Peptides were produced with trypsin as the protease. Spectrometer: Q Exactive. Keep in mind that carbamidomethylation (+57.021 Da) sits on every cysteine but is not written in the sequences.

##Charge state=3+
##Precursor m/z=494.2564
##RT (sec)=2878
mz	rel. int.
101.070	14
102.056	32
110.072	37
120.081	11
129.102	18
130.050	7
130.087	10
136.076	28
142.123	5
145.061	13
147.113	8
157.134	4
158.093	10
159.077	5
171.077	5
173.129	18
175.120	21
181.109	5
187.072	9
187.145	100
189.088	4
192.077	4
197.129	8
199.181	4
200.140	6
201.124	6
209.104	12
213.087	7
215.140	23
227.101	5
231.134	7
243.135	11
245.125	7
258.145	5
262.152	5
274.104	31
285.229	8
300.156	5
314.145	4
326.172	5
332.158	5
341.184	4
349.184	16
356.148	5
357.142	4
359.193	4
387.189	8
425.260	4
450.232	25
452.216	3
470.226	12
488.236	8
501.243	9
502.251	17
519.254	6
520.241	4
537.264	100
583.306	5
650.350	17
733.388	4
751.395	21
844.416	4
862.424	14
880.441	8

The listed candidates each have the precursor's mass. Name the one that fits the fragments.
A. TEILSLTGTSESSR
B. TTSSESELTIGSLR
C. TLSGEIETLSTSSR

TLSGEIETLSTSSR (C).

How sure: secure
Interpreted peaks: 187.145 a2, 537.264 y5, 102.056 immonium E, 274.104 internal-SGE, 450.232 y4, 215.140 b2, 751.395 y7, 175.120 y1, 173.129 internal-LS-CO, 650.350 y6, 349.184 y3, 862.424 y8-H2O, 145.061 internal-SG, 470.226 b5-H2O, 243.135 internal-EI, 158.093 y1-NH3, 187.072 internal-GE, 488.236 b5, 880.441 y8, 387.189 internal-LSGE, 197.129 b2-H2O, 245.125 y2-NH3, 201.124 internal-LS, 519.254 y5-H2O, 159.077 internal-GE-CO, 258.145 internal-LSG, 262.152 y2, 171.077 internal-ST-H2O, 332.158 y3-NH3, 583.306 b6-H2O, 300.156 internal-GEI, 341.184 b4-H2O, 189.088 internal-ST, 520.241 y5-NH3, 359.193 b4, 733.388 y7-H2O